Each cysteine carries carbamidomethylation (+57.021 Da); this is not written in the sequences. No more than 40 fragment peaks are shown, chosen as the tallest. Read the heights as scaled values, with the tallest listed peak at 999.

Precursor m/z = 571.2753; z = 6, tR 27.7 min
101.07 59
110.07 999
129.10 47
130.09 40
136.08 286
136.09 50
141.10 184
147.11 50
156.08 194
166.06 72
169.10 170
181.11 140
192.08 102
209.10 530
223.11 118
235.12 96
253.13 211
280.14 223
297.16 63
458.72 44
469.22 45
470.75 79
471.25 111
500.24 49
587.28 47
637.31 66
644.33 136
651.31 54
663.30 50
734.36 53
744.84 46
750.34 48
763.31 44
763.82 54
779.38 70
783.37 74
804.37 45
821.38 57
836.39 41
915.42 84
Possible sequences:
  AHAPAPAYHPPAPAYHHAPAHHHAPAHGHYPH, probability 90%
Modifications: none
Formula: C159H208N52O36
Calculated monoisotopic mass: 3421.6044 Da
Matched intensity: 72%
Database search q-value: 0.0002
Taxon: Aedes aegypti
Residues whose order the peaks leave open: A1-H2, P4-Y8, P10-A18, P19-A24, P25-Y30
Assignments: 110.07 (immonium H); 136.08 (immonium Y); 141.10 (internal-AP-CO); 156.08 (y1+); 169.10 (internal-AP); 181.11 (a2+); 209.10 (b2+); 235.12 (y2-H2O+); 253.13 (y2+); 280.14 (b3+); 458.72 (b9++); 469.22 (internal-PAYH); 637.31 (internal-PAPAYH); 651.31 (internal-PAHHHA); 663.30 (internal-PAHGHY); 779.38 (b8+); 783.37 (y14++); 836.39 (y23+++); 915.42 (y8+)

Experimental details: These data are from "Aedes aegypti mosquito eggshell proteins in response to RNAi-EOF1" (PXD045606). The sample under study is from Aedes aegypti aegypti. Sample conditions: material: eggshell from mature ovarian follicles; extract: 6 M guanidine hydrochloride extraction, gel band; time: 4 days after blood meal. Proteins were cut into peptides with trypsin. Mass spectrometer: Q Exactive Plus.